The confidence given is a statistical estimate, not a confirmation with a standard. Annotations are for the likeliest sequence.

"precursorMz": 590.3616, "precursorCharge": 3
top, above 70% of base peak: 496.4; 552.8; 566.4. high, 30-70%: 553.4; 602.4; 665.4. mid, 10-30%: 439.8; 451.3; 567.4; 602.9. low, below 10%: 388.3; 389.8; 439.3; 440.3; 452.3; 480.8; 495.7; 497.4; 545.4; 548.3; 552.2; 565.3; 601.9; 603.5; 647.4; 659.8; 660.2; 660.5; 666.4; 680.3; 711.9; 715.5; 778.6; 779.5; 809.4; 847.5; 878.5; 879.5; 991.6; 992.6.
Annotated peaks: y1 at 451.3, y2 at 566.4, y3 at 665.4, y4 at 778.6, y4^2 at 389.8, b4 at 715.5, b5 at 878.5, b5^2 at 439.8, b6 at 991.6, b6^2 at 496.4, b7^2 at 552.8, b8^2 at 602.4, b9^2 at 659.8, y2-H2O at 548.3, y3-H2O at 647.4, y1 isotope at 452.3, y2 isotope at 567.4, y3 isotope at 666.4, y4 isotope at 779.5, b5 isotope at 879.5, b6 isotope at 992.6
Leading candidate: (tmtpro)-LPAEYLLVDK(tmtpro), probability 0.99
PTMs: a TMTpro tag on the N-terminus and a TMTpro tag on K10
Theoretical neutral mass: 1768.0632 Da
Precursor error: -0.1 ppm
From protein: Catalase-peroxidase (katG, A0A291Q0V3)
Taxon: Streptomyces formicae
Measured neutral mass: 1768.063 Da
Order not fixed by the main ion series: L1-E4

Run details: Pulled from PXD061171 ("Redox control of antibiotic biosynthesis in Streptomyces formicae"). Taxon: Streptomyces formicae. Conditions of this sample: material: whole-cell biomass; medium: SFM agar; time: 5 days growth. The proteins had been digested by trypsin. Acquired on Orbitrap Eclipse with CID. Fragments were measured at unit resolution, so match them within 0.5 m/z.